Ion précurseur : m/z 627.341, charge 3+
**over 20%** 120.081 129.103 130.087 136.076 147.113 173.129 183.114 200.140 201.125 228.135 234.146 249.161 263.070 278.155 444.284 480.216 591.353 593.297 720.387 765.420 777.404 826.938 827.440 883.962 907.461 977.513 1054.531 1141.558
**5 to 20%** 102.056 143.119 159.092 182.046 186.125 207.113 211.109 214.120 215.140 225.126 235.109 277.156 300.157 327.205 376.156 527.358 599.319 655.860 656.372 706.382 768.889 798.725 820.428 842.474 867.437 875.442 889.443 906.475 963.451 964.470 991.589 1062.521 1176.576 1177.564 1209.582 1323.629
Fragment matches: {"y1": 147.11, "y2": 234.15, "y4": 444.28, "y5": 591.35, "y6": 706.38, "y10²⁺": 599.32, "y11²⁺": 655.86, "y12²⁺": 720.39, "y13²⁺": 777.40, "y14²⁺": 826.94, "y15²⁺": 883.96, "b2": 228.14, "b3": 327.21, "y1-H2O": 129.10, "y1-NH3": 130.09, "y13-NH3²⁺": 768.89, "y15-NH3²⁺": 875.44, "b2-NH3": 211.11, "a2": 200.14, "int LS-CO": 173.13, "int LS-H2O": 183.11, "int NV-CO": 186.13, "int LS": 201.13, "int FS-CO": 207.11, "int NV": 214.12, "int IT": 215.14, "int FS": 235.11, "E immonium": 102.06, "F immonium": 120.08, "y14²⁺ iso1": 827.44}
Sequence: INVNEITRFSDFPLSK
Match probability: 99%
Also possible: none in contention
Modifications: none; Molecular formula: C85H134N22O26; Matched intensity: 61%; Protein match: Probable ATP-dependent RNA helicase DDX10 (DDX10, Q13206); Residues: 63-78; Taxon: Homo sapiens; Precursor neutral mass: 1879.001 Da; Residues whose order the peaks leave open: T7-S10, P13-L14

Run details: Sample origin: Homo sapiens. Sample conditions: method: Q Exactive, LC-MS/MS. Cleaved with trypsin. Fragmentation used: HCD.